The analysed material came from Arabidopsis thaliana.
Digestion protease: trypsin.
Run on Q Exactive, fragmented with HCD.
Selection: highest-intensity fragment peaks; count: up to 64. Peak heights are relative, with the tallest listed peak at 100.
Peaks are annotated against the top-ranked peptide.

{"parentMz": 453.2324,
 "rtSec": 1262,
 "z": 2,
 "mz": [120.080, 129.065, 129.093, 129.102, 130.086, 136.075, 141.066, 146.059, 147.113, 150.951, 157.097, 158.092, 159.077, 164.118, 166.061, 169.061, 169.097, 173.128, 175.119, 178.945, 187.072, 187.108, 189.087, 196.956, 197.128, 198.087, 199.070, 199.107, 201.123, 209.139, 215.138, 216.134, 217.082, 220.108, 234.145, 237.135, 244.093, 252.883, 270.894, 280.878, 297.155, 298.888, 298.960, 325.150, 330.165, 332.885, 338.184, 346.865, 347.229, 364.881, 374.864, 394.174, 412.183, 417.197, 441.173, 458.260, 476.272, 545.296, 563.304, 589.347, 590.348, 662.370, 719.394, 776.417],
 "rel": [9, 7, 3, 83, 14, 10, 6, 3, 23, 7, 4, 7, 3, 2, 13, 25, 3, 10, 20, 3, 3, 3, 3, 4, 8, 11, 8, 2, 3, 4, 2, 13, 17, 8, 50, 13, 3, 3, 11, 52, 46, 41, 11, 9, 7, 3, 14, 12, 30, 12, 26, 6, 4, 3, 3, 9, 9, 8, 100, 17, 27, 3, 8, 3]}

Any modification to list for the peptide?
No, there is none to report.

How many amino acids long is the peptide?
9 residues.

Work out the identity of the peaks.
* 147.113 = y1
* 234.145 = y2
* 347.229 = y3
* 476.272 = y4
* 563.304 = y5
* 662.370 = y6
* 719.394 = y7
* 776.417 = y8
* 187.072 = b2
* 244.093 = b3
* 129.102 = y1-H2O
* 130.086 = y1-NH3
* 216.134 = y2-H2O
* 458.260 = y4-H2O
* 545.296 = y5-H2O
* 169.061 = b2-H2O
* 325.150 = b4-H2O
* 412.183 = b5-H2O
* 159.077 = a2
* 330.165 = internal SEL
* 417.197 = internal SELS

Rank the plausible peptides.
EGGVSELSK
Reliability: almost certain, 99%
Other candidates: n/a

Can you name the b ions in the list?
b2 and b3.

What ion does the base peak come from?
Peak at m/z 563.304, assigned y5: the last 5 residues (SELSK), charge 1+.

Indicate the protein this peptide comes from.
Protein CELLULOSE SYNTHASE INTERACTIVE 1 (CSI1, F4IIM1), residues 1657 to 1665 (not unique: other genes encoding it, 2).